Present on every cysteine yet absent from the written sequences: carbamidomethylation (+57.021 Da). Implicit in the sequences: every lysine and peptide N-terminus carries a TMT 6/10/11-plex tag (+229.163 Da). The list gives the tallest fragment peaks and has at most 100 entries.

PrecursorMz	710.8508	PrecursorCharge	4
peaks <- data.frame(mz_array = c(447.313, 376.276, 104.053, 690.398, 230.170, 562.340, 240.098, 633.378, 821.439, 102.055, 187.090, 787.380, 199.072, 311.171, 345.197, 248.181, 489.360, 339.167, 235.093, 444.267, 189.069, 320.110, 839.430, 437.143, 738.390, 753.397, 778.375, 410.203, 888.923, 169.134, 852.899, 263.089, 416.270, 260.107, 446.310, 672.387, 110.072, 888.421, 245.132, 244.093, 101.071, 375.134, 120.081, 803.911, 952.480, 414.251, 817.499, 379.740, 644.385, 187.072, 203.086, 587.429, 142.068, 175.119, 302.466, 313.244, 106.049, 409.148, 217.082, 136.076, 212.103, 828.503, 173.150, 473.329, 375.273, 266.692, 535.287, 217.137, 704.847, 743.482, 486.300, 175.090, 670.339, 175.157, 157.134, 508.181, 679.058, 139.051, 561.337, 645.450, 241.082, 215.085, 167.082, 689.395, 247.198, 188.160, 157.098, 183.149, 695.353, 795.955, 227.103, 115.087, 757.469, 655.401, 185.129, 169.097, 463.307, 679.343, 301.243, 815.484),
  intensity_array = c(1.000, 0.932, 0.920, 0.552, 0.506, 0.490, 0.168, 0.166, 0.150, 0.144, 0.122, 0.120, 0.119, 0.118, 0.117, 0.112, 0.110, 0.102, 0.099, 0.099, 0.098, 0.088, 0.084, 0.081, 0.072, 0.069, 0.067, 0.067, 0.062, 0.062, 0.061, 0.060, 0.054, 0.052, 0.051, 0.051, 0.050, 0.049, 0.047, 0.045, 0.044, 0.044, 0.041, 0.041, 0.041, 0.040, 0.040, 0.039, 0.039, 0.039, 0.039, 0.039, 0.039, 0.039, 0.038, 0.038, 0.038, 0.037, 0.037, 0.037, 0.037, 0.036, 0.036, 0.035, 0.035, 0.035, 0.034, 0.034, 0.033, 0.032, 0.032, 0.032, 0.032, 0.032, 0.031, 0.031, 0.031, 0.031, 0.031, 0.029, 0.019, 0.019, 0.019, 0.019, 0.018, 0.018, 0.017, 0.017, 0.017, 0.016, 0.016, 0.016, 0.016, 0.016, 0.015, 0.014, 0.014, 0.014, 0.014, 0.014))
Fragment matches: imm. E (102.055); imm. M (104.053); internal AI-CO (157.134); internal MA-CO (175.090); internal AI (185.129); internal AD (187.072); internal MG (189.069); internal SE-H2O (199.072); internal MA (203.086); internal SE (217.082); internal IM-CO (217.137); intact tag (230.170); internal MM-CO (235.093); internal GAD (244.093); internal IM (245.132); internal MGA (260.107); internal MM (263.089); internal MMG (320.110); internal MGAD (375.134); y1 (376.276); y2 (447.313); b5-H3PO4^2 (486.300); b5^2 (535.287); y3 (562.340); b1 (587.429); y4 (633.378); b8-H2O^2 (670.339); y5-H2O (672.387); b8^2 (679.343); y5 (690.398); b10-H3PO4^2 (738.390); b3-H3PO4 (743.482); b10-H2O^2 (778.375); b10^2 (787.380); b11-H3PO4^2 (803.911); y6 (821.439); b12-H3PO4^2 (839.430); b11^2 (852.899); b12^2 (888.421); b12^2+i (888.923); y7 (952.480)
Candidates:
1. KSS[Phospho]LDSNSSEMAIMMGADAK [0.55]
2. KS[Phospho]SLDSNSSEMAIMMGADAK [0.35]
Positional isomers that this scan does not fully resolve.
Protein: DENN domain-containing protein 4C (DENND4C, Q5VZ89) | Location: 1059-1078

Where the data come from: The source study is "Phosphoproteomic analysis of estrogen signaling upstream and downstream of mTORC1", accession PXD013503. The biological material was derived from Homo sapiens. The sample: strain: MCF-7; material: cells; mixed conditions: estrogen; estrogen plus rapamycin. The mass spectrometer used for acquisition was Q Exactive.